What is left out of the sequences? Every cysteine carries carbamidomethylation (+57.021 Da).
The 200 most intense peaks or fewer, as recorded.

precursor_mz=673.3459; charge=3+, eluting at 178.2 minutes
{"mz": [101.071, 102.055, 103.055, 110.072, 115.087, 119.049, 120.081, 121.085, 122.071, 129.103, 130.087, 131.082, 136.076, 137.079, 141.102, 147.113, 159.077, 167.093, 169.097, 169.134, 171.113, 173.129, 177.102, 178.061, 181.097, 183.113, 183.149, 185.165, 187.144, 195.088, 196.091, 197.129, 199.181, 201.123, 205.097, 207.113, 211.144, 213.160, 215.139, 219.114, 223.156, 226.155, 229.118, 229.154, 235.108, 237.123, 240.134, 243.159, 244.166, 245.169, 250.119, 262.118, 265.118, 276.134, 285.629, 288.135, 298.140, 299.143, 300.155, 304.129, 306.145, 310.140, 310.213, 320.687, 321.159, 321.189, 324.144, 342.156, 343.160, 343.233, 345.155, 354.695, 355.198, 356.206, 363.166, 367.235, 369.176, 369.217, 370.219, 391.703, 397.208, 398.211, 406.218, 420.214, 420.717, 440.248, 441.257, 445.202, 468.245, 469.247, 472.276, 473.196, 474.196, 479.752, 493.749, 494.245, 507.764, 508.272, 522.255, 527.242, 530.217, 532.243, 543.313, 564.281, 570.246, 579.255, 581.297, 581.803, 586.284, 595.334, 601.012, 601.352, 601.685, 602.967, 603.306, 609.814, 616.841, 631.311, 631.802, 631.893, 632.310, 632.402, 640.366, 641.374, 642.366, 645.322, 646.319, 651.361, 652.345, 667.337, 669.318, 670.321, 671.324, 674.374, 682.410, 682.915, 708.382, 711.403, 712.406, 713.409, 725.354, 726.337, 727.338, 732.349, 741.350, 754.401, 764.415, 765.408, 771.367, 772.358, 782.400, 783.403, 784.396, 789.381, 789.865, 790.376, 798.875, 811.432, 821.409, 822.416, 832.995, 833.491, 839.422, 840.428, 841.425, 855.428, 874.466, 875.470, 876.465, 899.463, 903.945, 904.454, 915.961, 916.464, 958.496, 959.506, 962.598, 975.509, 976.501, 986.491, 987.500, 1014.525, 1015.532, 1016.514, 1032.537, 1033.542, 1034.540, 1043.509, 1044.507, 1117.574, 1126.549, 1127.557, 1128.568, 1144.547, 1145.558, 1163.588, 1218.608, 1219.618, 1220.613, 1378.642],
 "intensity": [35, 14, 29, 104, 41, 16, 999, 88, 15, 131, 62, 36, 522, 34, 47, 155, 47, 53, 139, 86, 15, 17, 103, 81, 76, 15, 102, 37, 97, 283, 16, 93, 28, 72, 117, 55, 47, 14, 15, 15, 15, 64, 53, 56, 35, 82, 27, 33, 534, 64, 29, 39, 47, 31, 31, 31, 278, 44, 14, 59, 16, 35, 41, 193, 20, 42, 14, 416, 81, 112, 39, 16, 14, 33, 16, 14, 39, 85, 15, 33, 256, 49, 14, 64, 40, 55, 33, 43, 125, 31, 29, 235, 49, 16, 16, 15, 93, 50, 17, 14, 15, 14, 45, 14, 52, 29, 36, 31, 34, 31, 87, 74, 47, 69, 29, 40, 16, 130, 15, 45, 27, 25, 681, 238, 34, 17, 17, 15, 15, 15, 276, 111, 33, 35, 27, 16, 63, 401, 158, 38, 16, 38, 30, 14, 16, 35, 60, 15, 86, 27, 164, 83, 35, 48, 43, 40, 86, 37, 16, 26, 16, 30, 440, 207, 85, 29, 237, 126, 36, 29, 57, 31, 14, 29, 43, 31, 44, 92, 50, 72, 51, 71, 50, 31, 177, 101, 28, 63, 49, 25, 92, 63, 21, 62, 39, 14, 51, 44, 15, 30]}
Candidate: GHFMPVLGFGTYAPAEVPK - very strong, 99%
Mods: none
Calculated mass: 2017.0132 Da
Precursor error: +1.3 ppm
Share of listed intensity explained: 77%
Residues whose order the peaks leave open: G1-H2
Annotated peaks: 120.081 -> F immonium, 640.366 -> y6+, 244.166 -> y2+, 136.076 -> Y immonium, 839.422 -> b8+, 342.156 -> b3+, 711.403 -> y7+, 195.088 -> b2+, 298.140 -> internal PAE, 669.318 -> b6+, 397.208 -> internal PAEV, 641.374 -> y6+ 13C, 874.466 -> y8+, 473.196 -> b4+, 840.428 -> b8+ 13C, 320.687 -> y6++, 1032.537 -> y10+, 782.400 -> b7+, 712.406 -> y7+ 13C, 147.113 -> y1+, 169.097 -> internal AP, 129.103 -> y1-H2O+, 875.470 -> y8+ 13C, 205.097 -> internal GF, 343.233 -> y3+, 670.321 -> b6+ 13C, 110.072 -> H immonium, 177.102 -> internal GF-CO, 1033.542 -> y10+ 13C, 197.129 -> internal PV, 507.764 -> y10-H2O++, 975.509 -> y9+, 1126.549 -> b11-H2O+, 121.085 -> F immonium 13C, 169.134 -> internal PV-CO, 841.425 -> b8+ 13C2, 783.403 -> b7+ 13C, 237.123 -> internal TY-CO, 343.160 -> b3+ 13C, 201.123 -> internal EV-CO, 986.491 -> b9+, 1014.525 -> y10-H2O+, 245.169 -> y2+ 13C, 420.214 -> b8++, 226.155 -> y2-H2O+, 1043.509 -> b10+, 1127.557 -> b11-H2O+ 13C, 130.087 -> y1-NH3+, 764.415 -> y15-H2O++, 207.113 -> internal YA-CO, 229.118 -> internal EV, 167.093 -> a2+, 570.246 -> b5+, 987.500 -> b9+ 13C, 1218.608 -> y12-H2O+, 1015.532 -> y10-H2O+ 13C, 398.211 -> internal PAEV 13C, 474.196 -> b4+ 13C, 1044.507 -> b10+ 13C, 159.077 -> internal GT, 265.118 -> internal TY, 141.102 -> internal AP-CO, 543.313 -> y5+, 299.143 -> internal PAE 13C, 1219.618 -> y12-H2O+ 13C, 958.496 -> y9-NH3+, 445.202 -> a4+, 321.189 -> y6++ 13C, 310.213 -> internal PVL, 609.814 -> y12-H2O++, 420.717 -> b8++ 13C, 262.118 -> internal GFG, 369.176 -> internal APAE, 713.409 -> y7+ 13C2, 811.432 -> a8+, 185.165 -> internal VL-CO, 131.082 -> internal GT-CO, 581.297 -> y11-H2O++, 754.401 -> a7+, 235.108 -> internal YA, 137.079 -> Y immonium 13C, 671.324 -> b6+ 13C2, 356.206 -> y7++, 391.703 -> b7++, 288.135 -> internal FGT-H2O, 581.803 -> y11-H2O++ 13C, 959.506 -> y9-NH3+ 13C, 285.629 -> b5++, 472.276 -> y4+, 1034.540 -> y10+ 13C2, 240.134 -> internal APA, 1128.568 -> b11-H2O+ 13C2, 522.255 -> b10++, 493.749 -> b9++, 196.091 -> b2+ 13C, 479.752 -> y9-NH3++, 363.166 -> internal GFGT, 306.145 -> internal FGT, 821.409 -> b8-H2O+, 667.337 -> prec-H2O+++, 171.113 -> internal LG, 1220.613 -> y12-H2O+ 13C2, 213.160 -> internal VL, 102.055 -> E immonium, 300.155 -> internal AEV, 367.235 -> internal PVLG, 324.144 -> b3-H2O+

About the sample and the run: Origin (species): Homo sapiens. Sample details: method: Q Exactive, LC-MS/MS. Fragmentation was done with HCD.